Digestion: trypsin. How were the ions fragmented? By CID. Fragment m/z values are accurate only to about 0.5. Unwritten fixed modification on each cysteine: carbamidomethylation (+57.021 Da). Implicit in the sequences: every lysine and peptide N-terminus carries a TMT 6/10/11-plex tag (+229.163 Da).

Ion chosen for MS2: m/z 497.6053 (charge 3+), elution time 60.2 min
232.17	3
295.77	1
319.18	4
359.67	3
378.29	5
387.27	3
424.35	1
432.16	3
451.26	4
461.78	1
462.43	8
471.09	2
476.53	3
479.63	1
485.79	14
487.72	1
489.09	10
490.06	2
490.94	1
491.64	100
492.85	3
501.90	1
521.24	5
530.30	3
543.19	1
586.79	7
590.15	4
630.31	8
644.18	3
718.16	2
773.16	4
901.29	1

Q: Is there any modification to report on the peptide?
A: No, nothing to report.

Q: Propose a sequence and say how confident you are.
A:
#1 VDVTEQTGLSGR (confident)

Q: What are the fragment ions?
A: 491.64 precursor-H2O³⁺; 489.09 y5; 630.31 b10²⁺; 586.79 b9²⁺; 521.24 b8-H2O²⁺; 319.18 y3; 451.26 b6²⁺; 773.16 b5; 590.15 y6; 432.16 y4; 644.18 b4; 530.30 b8²⁺; 359.67 y7²⁺; 232.17 y2; 490.06 y5 13C; 901.29 b6

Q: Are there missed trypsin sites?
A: The peptide contains none.